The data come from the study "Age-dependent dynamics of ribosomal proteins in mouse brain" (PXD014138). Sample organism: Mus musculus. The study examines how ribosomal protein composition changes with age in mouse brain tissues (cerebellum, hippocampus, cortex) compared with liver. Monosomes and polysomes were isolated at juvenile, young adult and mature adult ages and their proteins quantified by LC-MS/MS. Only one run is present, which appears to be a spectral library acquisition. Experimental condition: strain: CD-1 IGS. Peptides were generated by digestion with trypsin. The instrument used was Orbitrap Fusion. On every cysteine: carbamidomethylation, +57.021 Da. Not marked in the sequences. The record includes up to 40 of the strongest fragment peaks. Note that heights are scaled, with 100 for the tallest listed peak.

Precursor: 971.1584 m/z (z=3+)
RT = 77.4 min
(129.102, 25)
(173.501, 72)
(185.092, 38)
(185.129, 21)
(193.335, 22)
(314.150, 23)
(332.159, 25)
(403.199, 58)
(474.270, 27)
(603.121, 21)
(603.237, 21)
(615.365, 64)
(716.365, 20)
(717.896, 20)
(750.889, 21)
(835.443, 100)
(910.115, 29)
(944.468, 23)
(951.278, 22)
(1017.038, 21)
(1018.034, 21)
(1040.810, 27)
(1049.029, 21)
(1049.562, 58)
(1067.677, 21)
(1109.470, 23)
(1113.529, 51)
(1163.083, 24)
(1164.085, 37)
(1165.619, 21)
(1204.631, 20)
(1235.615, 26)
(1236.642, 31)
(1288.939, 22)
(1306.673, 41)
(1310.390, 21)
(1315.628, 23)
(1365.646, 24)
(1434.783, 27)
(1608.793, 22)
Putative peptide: IAPSFAVESM(+15.99)EDALKAADTIGYPVMIR [90%]
Modifications: oxidation on M10
Precursor mass error: +0.9 ppm
Share of listed intensity explained: 45%
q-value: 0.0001
Peak labels:
  185.129 b2+
  314.150 internal PSF-H2O
  332.159 internal PSF
  403.199 internal APSF
  615.365 y5+
  717.896 y13++
  835.443 y7+
  1049.029 y19++
  1049.562 y9+
  1113.529 y20++
  1163.083 y21++
  1306.673 y12+
  1315.628 y24++
  1434.783 y13+